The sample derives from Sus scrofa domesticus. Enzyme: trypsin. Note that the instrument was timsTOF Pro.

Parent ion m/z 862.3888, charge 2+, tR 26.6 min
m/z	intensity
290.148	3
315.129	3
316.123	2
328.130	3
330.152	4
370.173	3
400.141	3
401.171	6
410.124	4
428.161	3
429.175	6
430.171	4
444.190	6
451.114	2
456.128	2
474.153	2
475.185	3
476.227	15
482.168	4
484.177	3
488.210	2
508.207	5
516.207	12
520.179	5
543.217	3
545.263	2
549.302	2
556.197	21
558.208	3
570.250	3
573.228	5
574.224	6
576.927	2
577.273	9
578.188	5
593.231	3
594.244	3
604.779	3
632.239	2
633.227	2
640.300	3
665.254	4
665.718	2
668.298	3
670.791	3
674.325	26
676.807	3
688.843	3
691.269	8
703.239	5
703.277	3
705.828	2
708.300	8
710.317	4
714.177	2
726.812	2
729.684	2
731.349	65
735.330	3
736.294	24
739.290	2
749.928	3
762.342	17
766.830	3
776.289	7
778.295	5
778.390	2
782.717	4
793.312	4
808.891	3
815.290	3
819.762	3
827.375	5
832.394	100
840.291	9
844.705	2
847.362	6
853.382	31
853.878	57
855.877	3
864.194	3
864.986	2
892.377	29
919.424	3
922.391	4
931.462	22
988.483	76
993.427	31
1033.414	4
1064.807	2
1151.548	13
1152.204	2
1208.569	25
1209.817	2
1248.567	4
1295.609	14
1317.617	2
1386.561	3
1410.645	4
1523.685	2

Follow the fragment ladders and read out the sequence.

Precursor (2+) at m/z 862.3888: neutral mass 1722.763 Da.

Series: y; read from: C-terminus; start: water plus a proton (19.018):
y2 290.148: +271.130 = possibly D + R (order not shown)
y3 476.227: +186.079 = W
y4 577.273: +101.046 = T
y5 674.325: +97.052 = P
y6 731.349: +57.024 = G
y7 832.394: +101.045 = T
y8 931.462: +99.068 = V
y9 988.483: +57.021 = G
y10 1151.548: +163.065 = Y
y11 1208.569: +57.021 = G
y12 1295.609: +87.040 = S
y14 1523.685: +228.076 = possibly M + P, or N + N (order not shown)
Whole peptide (MH+) minus the last y ion: 200.09 = possibly A + E (order not shown)

We read the b series from the N-terminus, starting from a proton (1.007):
b? 315.129: +314.122 = possibly Q + W (order not shown)
b? 429.175: +114.046 = N
b? 516.207: +87.032 = S
b? 573.228: +57.021 = G
b? 736.294: +163.066 = Y
b? 793.312: +57.018 = G
b? 892.377: +99.065 = V
b? 993.427: +101.050 = T
b? 1248.567: +255.140 = a stretch of undetermined residues
Taking water and the last b ion from MH+ leaves 457.19 = a stretch of undetermined residues

Between the cleavages of b 315.129 and y 1523.685, by the precursor mass: 114.04 = N

Partial sequence: [200.09]NNSGYGVTGPTW[271.130].

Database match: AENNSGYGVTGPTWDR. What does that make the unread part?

200.09 = AE (calculated 200.080)
271.130 = DR (calculated 271.128)
Total: 1722.760 Da calculated, 1722.763 Da from the precursor.

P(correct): 0.99
What each peak is:
  290.148 y2
  315.129 b3
  316.123 int. NNS
  429.175 b4
  476.227 y3
  488.210 a5
  516.207 b5
  556.197 b6-NH3
  573.228 b6
  577.273 y4
  604.779 y11²⁺
  674.325 y5
  731.349 y6
  736.294 b7
  762.342 y14²⁺
  776.289 b8-NH3
  793.312 b8
  832.394 y7
  853.382 precursor-H2O²⁺
  853.878 precursor-NH3²⁺
  892.377 b9
  931.462 y8
  988.483 y9
  993.427 b10
  1033.414 b11-NH3
  1151.548 y10
  1208.569 y11
  1248.567 b13
  1295.609 y12
  1523.685 y14